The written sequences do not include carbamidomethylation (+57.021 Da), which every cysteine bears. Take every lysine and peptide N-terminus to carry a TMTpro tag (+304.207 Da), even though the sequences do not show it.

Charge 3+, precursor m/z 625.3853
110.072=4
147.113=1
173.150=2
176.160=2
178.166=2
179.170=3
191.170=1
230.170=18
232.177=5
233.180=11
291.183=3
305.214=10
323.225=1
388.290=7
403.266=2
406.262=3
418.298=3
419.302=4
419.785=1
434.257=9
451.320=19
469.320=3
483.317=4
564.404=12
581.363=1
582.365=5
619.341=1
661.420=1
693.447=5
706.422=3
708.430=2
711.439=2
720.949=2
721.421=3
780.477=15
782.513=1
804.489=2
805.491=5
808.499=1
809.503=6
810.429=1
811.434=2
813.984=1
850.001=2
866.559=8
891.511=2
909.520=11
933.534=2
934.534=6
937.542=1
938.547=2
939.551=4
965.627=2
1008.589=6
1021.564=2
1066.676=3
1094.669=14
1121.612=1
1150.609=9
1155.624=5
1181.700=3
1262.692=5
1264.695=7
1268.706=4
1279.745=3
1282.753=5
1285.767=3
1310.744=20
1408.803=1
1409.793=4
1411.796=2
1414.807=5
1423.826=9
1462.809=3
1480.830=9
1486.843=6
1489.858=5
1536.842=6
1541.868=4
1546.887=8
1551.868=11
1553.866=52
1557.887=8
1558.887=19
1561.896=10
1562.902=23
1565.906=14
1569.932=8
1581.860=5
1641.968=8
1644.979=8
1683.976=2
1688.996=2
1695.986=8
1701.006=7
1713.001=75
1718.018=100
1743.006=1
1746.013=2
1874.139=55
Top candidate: EKVESELK, 0.99
Elemental formula: C65[13C]21H147N13[15N]6O25
Calculated mass: 1873.1342 Da
Cleavages seen: 7 of 7
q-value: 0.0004
Protein: 14-3-3 protein theta (YWHAQ, A0A9F2R7T5)
Protein positions: 84-91
Taxon: Python bivittatus
Neutral mass: 1873.134 Da
Identified fragments: 305.21 -> tag ion; 406.26 -> a(1); 434.26 -> b(1); 451.32 -> y(1); 483.32 -> b(3)++; 564.40 -> y(2); 693.45 -> y(3); 720.95 -> y(7)++; 780.48 -> y(4); 866.56 -> b(2); 891.51 -> y(5)-H2O; 909.52 -> y(5); 965.63 -> b(3); 1008.59 -> y(6); 1066.68 -> a(4); 1094.67 -> b(4); 1181.70 -> b(5); 1282.75 -> a(6); 1310.74 -> b(6); 1423.83 -> b(7); 1874.14 -> parent

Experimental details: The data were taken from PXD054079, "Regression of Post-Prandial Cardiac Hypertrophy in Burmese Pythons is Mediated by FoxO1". The sample was taken from Python bivittatus. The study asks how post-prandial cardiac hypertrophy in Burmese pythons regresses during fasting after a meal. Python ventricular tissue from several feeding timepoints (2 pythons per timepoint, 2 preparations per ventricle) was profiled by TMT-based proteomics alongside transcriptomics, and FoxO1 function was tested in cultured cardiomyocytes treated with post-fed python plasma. Proteins were subjected to digestion with trypsin. The data come from Q Exactive HF-X. Fragment m/z values are singly charged equivalents where a charge could be assigned, and as recorded otherwise.